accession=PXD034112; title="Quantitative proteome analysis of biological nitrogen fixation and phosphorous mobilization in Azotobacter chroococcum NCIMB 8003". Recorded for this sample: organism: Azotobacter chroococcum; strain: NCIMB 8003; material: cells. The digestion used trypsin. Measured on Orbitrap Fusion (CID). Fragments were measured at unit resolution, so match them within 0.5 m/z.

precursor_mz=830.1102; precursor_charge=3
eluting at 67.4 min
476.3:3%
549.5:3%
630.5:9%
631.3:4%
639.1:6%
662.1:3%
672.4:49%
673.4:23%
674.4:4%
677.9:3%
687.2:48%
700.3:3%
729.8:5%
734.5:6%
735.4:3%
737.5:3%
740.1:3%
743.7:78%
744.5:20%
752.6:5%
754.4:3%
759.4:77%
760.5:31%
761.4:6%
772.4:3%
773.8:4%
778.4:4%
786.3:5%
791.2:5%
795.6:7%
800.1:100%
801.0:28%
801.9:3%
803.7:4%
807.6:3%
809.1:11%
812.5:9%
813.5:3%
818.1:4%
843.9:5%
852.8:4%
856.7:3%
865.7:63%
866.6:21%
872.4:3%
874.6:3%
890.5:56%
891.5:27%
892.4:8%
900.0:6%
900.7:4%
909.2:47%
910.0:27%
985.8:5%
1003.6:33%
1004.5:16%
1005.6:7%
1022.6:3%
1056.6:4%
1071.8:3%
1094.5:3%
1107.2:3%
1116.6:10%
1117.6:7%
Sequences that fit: {"YLKDHDTSGLEILIMSPVEATR": "90%"}
Error: +16.4 ppm
Matched intensity: 71%
Neutral mass: 2487.309 Da
What each peak is:
  476.3 y4+
  630.5 b11++
  672.4 y6+
  673.4 y6+ isotope
  687.2 b12++
  743.7 b13++
  754.4 b6-H2O+
  759.4 y7+
  760.5 y7+ isotope
  772.4 b6+
  800.1 b14++
  865.7 b15++
  890.5 y8+
  891.5 y8+ isotope
  909.2 b16++
  1003.6 y9+
  1004.5 y9+ isotope
  1116.6 y10+
  1117.6 y10+ isotope